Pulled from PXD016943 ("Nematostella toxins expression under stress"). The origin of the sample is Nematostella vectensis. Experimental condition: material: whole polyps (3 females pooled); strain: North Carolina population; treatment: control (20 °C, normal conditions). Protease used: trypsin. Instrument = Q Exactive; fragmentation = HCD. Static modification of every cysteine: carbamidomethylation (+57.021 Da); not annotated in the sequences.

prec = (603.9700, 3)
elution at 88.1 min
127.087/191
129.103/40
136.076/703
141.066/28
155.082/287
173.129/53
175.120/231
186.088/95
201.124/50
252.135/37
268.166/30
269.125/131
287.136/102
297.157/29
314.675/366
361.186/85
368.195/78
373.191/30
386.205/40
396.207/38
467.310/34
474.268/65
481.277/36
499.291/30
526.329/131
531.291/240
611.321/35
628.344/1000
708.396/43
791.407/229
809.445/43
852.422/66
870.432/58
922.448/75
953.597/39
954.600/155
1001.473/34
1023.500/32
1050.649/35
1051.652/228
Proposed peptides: {"ANTVLSGGSTMYPGIADR": "99%"}
Modified residues: none
Elemental formula: C76H124N22O27S
Neutral mass: 1808.888 Da
Order not shown by the fragments: A1-N2, S6-S9, A16-D17
Ion assignments:
127.087/191 (internal PG-CO)
129.103/40 (n/a)
136.076/703 (Y immonium)
141.066/28 (n/a)
155.082/287 (internal PG)
173.129/53 (internal TV-CO)
175.120/231 (y1)
186.088/95 (b2)
201.124/50 (internal TV)
252.135/37 (n/a)
268.166/30 (internal PGI)
269.125/131 (b3-H2O)
287.136/102 (b3)
297.157/29 (n/a)
314.675/366 (y6^2)
361.186/85 (y3)
368.195/78 (b4-H2O)
373.191/30 (n/a)
386.205/40 (b4)
396.207/38 (y7^2)
467.310/34 (n/a)
474.268/65 (y4)
481.277/36 (b5-H2O)
499.291/30 (b5)
526.329/131 (n/a)
531.291/240 (y5)
611.321/35 (y6-NH3)
628.344/1000 (y6)
708.396/43 (n/a)
791.407/229 (y7)
809.445/43 (n/a)
852.422/66 (n/a)
870.432/58 (b10-H2O)
922.448/75 (y8)
953.597/39 (n/a)
954.600/155 (n/a)
1001.473/34 (b11-H2O)
1023.500/32 (y9)
1050.649/35 (n/a)
1051.652/228 (n/a)